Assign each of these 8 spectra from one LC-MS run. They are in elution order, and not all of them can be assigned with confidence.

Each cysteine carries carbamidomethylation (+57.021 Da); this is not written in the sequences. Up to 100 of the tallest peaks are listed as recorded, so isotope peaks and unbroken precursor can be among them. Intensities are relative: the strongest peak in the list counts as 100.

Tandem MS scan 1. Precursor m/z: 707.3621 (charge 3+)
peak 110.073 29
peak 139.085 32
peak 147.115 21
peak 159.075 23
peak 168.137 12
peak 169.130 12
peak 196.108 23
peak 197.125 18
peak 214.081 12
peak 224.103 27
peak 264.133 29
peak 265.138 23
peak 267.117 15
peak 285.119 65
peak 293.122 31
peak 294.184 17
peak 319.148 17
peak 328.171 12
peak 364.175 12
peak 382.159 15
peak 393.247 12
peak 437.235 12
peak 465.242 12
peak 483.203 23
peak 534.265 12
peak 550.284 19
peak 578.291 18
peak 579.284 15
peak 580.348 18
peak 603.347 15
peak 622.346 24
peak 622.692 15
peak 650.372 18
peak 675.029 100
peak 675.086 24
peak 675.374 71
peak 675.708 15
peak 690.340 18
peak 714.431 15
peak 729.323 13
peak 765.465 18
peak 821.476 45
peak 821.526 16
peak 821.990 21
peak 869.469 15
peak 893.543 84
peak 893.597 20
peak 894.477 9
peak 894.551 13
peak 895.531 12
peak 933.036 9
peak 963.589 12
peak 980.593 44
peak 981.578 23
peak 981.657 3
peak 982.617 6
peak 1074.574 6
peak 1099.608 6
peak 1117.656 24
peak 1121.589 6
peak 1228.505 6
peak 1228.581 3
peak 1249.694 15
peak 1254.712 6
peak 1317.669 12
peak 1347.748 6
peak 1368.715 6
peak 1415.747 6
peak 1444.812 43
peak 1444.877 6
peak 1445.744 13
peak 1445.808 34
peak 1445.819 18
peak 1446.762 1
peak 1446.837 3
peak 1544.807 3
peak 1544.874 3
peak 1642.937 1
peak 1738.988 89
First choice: ASGS[+79.9663]PPVPVMHSPPRPVTVK
P(correct): 0.85
Mods: phosphorylation on S4; Share of listed intensity explained: 28%; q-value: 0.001; Order taken from the database: A1-S2, G3-V7, V9-M10, P13-V19
Peak annotations: 110.07 imm(H), 147.12 y1+, 159.08 b2+, 285.12 b4-H3PO4+, 294.18 internal PPV, 328.17 internal PVM, 393.25 internal PVPV, 578.29 b7-H3PO4+, 893.54 y8+, 894.55 y8+ isotope, 980.59 y9+, 1117.66 y10+, 1347.75 y12+, 1444.81 y13+, 1445.81 y13+ isotope

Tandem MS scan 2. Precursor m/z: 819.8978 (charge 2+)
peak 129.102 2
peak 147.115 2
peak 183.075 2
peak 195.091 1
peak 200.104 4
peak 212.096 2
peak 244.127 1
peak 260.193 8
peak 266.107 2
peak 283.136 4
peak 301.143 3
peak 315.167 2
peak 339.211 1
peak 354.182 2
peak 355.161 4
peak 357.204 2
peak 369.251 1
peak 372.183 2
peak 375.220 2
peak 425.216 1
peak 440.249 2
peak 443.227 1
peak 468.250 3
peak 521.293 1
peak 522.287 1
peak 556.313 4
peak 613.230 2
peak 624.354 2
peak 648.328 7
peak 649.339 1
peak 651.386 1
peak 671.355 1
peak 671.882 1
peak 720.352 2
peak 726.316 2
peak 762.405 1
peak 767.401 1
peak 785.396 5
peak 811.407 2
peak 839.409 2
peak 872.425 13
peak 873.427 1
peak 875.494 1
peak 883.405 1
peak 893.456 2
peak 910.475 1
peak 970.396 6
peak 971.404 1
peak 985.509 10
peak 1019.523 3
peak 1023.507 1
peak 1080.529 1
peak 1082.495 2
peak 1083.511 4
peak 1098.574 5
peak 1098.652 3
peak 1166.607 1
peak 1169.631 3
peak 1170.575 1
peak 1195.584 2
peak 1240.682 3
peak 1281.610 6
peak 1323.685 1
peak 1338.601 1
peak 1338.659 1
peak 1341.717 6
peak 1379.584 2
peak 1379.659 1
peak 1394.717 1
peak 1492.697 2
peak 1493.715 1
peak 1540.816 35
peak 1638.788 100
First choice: AQTAALISHGS[+79.9663]FDLK
P(correct): 0.95
Mods: phosphorylation on S11; Share of listed intensity explained: 41%; Order taken from the database: A1-Q2, S8-S11
Peak annotations: 129.10 y1-H2O+, 147.12 y1+, 183.08 b2-NH3+, 200.10 b2+, 244.13 internal TAA, 260.19 y2+, 283.14 b3-H2O+, 301.14 b3+, 354.18 b4-H2O+, 355.16 b4-NH3+, 357.20 y3-H2O+, 372.18 b4+, 375.22 y3+, 425.22 b5-H2O+, 443.23 b5+, 522.29 y4+, 556.31 b6+, 648.33 y6-H3PO4+, 651.39 b7-H2O+, 671.36 y13-H3PO4++, 720.35 y13++, 785.40 y7-H3PO4+, 872.43 y8-H3PO4+, 873.43 y8-H3PO4+ isotope, 970.40 y8+, 971.40 y8+ isotope, 985.51 y9-H3PO4+, 1019.52 b11-H3PO4+, 1098.57 y10-H3PO4+, 1166.61 b12-H3PO4+, 1169.63 y11-H3PO4+, 1240.68 y12-H3PO4+, 1281.61 b13-H3PO4+, 1338.66 y12+, 1341.72 y13-H3PO4+, 1379.58 b13+, 1394.72 b14-H3PO4+, 1492.70 b14+

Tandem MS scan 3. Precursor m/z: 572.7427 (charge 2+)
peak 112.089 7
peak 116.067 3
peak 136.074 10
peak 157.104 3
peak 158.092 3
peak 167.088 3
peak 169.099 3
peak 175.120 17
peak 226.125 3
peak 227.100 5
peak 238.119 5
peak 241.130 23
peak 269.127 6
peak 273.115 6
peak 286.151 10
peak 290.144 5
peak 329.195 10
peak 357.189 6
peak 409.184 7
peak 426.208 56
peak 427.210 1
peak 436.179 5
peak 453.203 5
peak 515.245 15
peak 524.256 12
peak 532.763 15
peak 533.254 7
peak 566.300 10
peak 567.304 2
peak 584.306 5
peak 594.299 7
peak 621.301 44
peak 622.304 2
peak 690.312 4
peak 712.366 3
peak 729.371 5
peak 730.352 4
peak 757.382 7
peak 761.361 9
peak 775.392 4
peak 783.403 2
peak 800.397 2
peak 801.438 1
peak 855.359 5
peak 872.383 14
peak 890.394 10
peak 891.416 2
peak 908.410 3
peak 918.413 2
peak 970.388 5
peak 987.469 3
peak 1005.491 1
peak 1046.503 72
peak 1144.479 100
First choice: REAS[+79.9663]PAYDR
P(correct): 0.99
Mods: phosphorylation on S4; Share of listed intensity explained: 62%; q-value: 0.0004; Order taken from the database: R1-E2
Peak annotations: 112.09 imm(R-NH3), 136.07 imm(Y), 158.09 y1-NH3+, 169.10 internal PA, 175.12 y1+, 269.13 b2-NH3+, 273.12 y2-NH3+, 286.15 b2+, 290.14 y2+, 329.20 a3+, 357.19 b3+, 426.21 b4-H3PO4+, 427.21 b4-H3PO4+ isotope, 436.18 y3-NH3+, 453.20 y3+, 524.26 y4+, 594.30 b6-H3PO4+, 621.30 y5+, 622.30 y5+ isotope, 690.31 y6-H3PO4+, 761.36 y7-H3PO4+, 855.36 b7+, 872.38 b8-H3PO4+, 890.39 y8-H3PO4+, 970.39 b8+, 1144.48 precursor+

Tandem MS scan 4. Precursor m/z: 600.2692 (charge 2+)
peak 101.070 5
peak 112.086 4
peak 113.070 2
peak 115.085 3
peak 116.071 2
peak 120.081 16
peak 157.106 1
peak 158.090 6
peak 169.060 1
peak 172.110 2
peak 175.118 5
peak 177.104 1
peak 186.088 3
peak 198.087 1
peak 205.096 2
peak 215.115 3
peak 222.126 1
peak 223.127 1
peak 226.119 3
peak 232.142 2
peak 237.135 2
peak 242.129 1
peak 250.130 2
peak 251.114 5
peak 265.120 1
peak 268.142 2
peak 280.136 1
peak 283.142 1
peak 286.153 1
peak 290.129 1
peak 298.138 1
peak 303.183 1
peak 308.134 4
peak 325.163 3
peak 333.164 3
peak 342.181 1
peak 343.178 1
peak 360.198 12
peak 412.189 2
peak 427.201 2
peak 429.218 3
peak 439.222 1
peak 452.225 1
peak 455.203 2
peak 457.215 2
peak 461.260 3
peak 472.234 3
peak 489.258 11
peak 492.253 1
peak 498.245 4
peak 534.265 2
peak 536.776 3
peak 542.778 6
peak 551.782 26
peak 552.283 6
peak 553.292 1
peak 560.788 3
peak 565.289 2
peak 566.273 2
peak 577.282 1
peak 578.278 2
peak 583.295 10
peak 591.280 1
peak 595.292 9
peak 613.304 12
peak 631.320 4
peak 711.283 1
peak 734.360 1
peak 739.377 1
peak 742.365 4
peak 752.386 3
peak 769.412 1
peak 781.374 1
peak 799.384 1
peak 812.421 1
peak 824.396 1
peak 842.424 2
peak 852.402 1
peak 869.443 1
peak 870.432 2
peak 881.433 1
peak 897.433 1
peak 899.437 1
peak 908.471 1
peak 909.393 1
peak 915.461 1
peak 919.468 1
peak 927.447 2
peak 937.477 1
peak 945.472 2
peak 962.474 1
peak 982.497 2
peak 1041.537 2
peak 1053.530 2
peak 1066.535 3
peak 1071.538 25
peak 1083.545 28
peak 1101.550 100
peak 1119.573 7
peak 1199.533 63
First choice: FGQRPSS[+79.9663]GAGR
P(correct): 0.50
Not ruled out: FGQRPS[+79.9663]SGAGR, 0.45
Peak annotations, assuming the first: 101.07 imm(Q), 112.09 imm(R-NH3), 120.08 imm(F), 158.09 y1-NH3+, 175.12 y1+, 177.10 a2+, 205.10 b2+, 215.12 y2-NH3+, 232.14 y2+, 286.15 y3-NH3+, 303.18 y3+, 343.18 y4-NH3+, 360.20 y4+, 429.22 y5-H3PO4+, 461.26 a4+, 472.23 b4-NH3+, 489.26 b4+, 613.30 y7-H3PO4+, 711.28 y7+, 742.37 b7-H3PO4+, 769.41 y8-H3PO4+, 799.38 b8-H3PO4+, 870.43 b9-H3PO4+, 927.45 b10-H3PO4+, 1199.53 precursor+

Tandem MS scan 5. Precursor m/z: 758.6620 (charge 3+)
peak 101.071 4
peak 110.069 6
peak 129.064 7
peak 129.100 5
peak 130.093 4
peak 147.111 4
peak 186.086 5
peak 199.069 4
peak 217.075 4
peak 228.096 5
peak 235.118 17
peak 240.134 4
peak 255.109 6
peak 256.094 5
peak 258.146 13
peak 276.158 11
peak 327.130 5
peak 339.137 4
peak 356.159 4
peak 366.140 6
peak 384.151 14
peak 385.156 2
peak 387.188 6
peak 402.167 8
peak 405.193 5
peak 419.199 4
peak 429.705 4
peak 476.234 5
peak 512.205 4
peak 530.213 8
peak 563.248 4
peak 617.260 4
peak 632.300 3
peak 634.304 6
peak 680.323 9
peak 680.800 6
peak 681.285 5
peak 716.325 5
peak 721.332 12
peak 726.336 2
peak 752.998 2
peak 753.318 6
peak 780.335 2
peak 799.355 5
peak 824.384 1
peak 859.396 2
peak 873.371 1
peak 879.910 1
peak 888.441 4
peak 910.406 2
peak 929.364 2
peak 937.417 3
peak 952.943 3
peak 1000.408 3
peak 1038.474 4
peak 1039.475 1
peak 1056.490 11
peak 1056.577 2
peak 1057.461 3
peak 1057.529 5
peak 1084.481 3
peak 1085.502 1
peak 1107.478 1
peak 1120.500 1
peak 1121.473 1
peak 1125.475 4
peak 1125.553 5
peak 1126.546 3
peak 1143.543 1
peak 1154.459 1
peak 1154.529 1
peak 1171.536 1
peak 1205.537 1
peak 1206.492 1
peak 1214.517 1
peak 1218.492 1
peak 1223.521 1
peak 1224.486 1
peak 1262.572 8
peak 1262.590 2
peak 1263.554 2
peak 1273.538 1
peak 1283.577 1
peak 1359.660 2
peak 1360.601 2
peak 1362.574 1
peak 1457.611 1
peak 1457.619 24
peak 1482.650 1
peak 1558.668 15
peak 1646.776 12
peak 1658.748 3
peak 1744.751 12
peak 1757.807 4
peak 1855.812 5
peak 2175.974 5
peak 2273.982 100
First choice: AGGSEQSVTPHS[+79.9663]PTHSSAAEEK
P(correct): 0.95
Mods: phosphorylation on S12; Share of listed intensity explained: 51%; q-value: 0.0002; Order taken from the database: A1-G2, S4-E5, P10-S12, P13-T14, S17-A18
Peak annotations: 101.07 a2+, 110.07 imm(H), 129.06 b2+, 129.10 y1-H2O+, 147.11 y1+, 186.09 b3+, 235.12 internal PH, 255.11 b4-H2O+, 258.15 y2-H2O+, 276.16 y2+, 384.15 b5-H2O+, 385.16 b5-H2O+ isotope, 387.19 y3-H2O+, 402.17 b5+, 405.19 y3+, 429.71 y8++, 476.23 y4+, 512.21 b6-H2O+, 530.21 b6+, 617.26 b7+, 634.30 y6+, 680.32 y13-H3PO4++, 716.33 b8+, 721.33 y7+, 753.00 precursor-NH3+++, 799.36 b9-H2O+, 1038.47 y10-H2O+, 1039.48 y10-H2O+ isotope, 1056.49 y10+, 1120.50 b12-H3PO4+, 1218.49 b12+, 1262.57 y12-H3PO4+, 1457.62 y13+, 1558.67 y14+, 1646.78 y16-H3PO4+, 1744.75 y16+, 1855.81 y17-NH3+

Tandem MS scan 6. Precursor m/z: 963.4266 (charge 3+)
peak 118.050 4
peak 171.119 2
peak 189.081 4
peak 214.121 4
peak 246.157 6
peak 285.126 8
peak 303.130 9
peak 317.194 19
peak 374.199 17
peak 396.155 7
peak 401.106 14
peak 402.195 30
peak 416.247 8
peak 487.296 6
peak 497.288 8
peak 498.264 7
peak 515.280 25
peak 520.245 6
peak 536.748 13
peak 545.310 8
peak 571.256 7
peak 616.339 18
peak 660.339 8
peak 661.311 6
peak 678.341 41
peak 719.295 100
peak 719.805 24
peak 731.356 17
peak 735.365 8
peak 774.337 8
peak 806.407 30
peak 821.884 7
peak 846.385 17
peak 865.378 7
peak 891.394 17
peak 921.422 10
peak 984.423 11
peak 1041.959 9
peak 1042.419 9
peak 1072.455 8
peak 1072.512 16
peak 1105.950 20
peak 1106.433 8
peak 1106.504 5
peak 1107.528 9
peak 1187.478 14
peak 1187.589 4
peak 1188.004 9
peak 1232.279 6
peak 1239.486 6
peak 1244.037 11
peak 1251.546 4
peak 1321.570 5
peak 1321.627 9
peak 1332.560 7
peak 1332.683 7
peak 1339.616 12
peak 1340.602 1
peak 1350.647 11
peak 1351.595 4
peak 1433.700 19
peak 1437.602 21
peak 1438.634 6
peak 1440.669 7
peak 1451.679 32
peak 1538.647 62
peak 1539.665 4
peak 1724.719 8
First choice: STNVLYGADWGSVTPTS[+79.9663]PEDDAEVAAR
P(correct): 0.99
Mods: phosphorylation on S17; Share of listed intensity explained: 71%; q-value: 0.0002; Order taken from the database: S1-N3, P15-T16, P18-E19, E23-V24, A26-R27
Peak annotations: 246.16 y2+, 303.13 b3+, 317.19 y3+, 402.20 b4+, 498.26 b5-NH3+, 515.28 b5+, 536.75 y10++, 545.31 y5+, 571.26 y11-H3PO4++, 616.34 y6+, 660.34 b6-H2O+, 661.31 b6-NH3+, 678.34 b6+, 719.30 y13++, 731.36 y7+, 735.37 b7+, 806.41 b8+, 846.39 y8+, 891.39 y17++, 921.42 b9+, 984.42 y18++, 1072.51 y10+, 1105.95 y21++, 1107.53 b10+, 1187.48 y22++, 1239.49 y11+, 1244.04 y23++, 1251.55 b12+, 1339.62 y13-H3PO4+, 1350.65 b13+, 1437.60 y13+, 1440.67 y14-H3PO4+, 1451.68 b14+, 1538.65 y14+, 1724.72 y16+

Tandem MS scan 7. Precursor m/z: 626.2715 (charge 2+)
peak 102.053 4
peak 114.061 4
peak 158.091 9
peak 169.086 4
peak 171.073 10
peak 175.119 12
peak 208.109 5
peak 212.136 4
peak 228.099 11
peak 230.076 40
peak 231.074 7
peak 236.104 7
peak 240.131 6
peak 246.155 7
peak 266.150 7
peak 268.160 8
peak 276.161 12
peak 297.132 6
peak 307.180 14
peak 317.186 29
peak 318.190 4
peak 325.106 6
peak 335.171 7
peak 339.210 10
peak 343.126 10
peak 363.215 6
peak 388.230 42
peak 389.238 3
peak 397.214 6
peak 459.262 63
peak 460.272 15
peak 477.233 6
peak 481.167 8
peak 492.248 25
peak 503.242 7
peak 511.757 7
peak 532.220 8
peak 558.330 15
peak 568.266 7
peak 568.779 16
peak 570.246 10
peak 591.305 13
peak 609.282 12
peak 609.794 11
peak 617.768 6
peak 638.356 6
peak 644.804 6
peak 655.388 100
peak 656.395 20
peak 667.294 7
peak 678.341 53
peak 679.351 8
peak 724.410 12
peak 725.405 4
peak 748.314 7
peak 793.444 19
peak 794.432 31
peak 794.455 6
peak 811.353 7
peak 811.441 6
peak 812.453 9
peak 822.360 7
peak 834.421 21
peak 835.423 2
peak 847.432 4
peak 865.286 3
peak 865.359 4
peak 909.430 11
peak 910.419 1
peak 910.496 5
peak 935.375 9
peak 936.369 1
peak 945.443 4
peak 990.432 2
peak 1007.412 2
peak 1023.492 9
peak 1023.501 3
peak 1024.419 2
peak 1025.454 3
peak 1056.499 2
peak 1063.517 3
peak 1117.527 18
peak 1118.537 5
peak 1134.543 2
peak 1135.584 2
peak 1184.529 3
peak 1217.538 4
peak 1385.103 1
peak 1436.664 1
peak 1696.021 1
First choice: [+42.0106]-AGGDSS[+79.9663]PVAAAAR
P(correct): 0.95
Not ruled out: [+42.0106]-AGGDS[+79.9663]SPVAAAAR, 0.05
Mods: acetylation on the N-terminus and phosphorylation on S6; Share of listed intensity explained: 42%; Order taken from the database: A1-G2, S5-S6
Peak annotations, assuming the first: 158.09 y1-NH3+, 171.07 b2+, 175.12 y1+, 228.10 b3+, 230.08 internal GGD, 246.16 y2+, 343.13 b4+, 388.23 y4+, 459.26 y5+, 492.25 y11-H3PO4++, 558.33 y6+, 617.77 precursor-NH3++, 638.36 y7-NH3+, 655.39 y7+, 656.40 y7+ isotope, 724.41 y8-H3PO4+, 811.44 y9-H3PO4+, 909.43 y9+, 1007.41 y10-NH3+

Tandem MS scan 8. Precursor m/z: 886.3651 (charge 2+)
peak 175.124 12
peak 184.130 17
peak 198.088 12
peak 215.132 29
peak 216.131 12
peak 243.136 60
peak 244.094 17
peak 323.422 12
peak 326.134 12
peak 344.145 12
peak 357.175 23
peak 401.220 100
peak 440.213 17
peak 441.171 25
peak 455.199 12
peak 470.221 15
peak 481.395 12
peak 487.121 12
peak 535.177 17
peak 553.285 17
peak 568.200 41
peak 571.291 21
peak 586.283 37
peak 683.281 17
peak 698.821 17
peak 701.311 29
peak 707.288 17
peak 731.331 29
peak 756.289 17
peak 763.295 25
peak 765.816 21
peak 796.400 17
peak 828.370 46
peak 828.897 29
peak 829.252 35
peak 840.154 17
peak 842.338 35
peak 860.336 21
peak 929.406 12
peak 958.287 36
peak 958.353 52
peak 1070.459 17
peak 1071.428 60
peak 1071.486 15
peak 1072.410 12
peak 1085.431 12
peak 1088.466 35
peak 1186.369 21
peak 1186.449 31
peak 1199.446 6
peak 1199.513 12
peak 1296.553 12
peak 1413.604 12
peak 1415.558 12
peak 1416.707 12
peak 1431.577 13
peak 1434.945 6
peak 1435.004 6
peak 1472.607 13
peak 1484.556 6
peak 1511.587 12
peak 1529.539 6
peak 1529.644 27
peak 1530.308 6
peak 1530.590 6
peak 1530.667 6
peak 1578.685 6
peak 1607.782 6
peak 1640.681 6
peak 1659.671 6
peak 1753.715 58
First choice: IEGGTQDLECTS[+79.9663]PER
P(correct): 0.80
Not ruled out: IEGGTQDLECT[+79.9663]SPER, 0.10
Peak annotations, assuming the first: 243.14 b2+, 244.09 internal EGG, 357.18 b4+, 401.22 y3+, 440.21 b5-H2O+, 571.29 y5-H3PO4+, 586.28 b6+, 701.31 b7+, 731.33 y6-H3PO4+, 756.29 y13-H2O++, 796.40 b8-H2O+, 958.35 y7+, 1071.43 y8+, 1088.47 y9-H3PO4+, 1186.45 y9+, 1415.56 y11+, 1472.61 y12+, 1511.59 y13-H2O+

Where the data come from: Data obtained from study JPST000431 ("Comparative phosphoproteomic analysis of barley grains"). The study asks how abscisic acid signalling through protein phosphorylation changes during after-ripening, when barley seed dormancy is lost. Phosphoproteomes of embryos from barley grains were compared. Sample conditions: organism: Hordeum vulgare; material: seed embryo; extract: phosphopeptide enrichment (HAMMOC). The protein sample was treated with trypsin for digestion. These spectra were measured on TripleTOF 5600.